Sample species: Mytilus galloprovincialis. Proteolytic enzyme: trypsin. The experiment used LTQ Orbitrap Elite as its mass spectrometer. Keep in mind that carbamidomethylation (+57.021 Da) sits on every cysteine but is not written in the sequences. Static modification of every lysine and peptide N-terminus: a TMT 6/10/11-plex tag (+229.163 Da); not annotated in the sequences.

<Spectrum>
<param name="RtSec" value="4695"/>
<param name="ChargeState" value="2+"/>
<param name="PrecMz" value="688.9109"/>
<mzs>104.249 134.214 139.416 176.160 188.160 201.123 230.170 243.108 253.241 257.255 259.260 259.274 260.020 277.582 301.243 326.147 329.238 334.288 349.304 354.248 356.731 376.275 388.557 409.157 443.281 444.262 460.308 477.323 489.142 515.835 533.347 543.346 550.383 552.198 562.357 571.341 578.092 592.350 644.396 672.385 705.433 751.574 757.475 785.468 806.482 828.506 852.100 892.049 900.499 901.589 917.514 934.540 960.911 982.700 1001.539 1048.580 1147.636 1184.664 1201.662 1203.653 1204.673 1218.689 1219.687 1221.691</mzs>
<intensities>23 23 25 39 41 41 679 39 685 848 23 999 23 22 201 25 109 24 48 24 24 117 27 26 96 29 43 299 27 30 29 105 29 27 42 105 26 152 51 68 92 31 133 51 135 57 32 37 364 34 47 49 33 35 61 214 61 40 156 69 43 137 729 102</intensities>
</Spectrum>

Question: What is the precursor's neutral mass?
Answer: Taking the proton mass 1.00728 off the m/z and then multiplying by 2 gives 1375.807 Da.

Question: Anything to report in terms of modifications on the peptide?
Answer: No, none to report.

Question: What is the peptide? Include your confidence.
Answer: {"VNQTLDTK": "99%"}

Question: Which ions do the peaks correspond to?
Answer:
mz,ion
230.170,intact tag
301.243,a1
329.238,b1
376.275,y1
443.281,b2
477.323,y2
543.346,a3
571.341,b3
592.350,y3
644.396,a4
672.385,b4
705.433,y4
757.475,a5
785.468,b5
806.482,y5
900.499,b6
917.514,y6-NH3
934.540,y6
1001.539,b7
1048.580,y7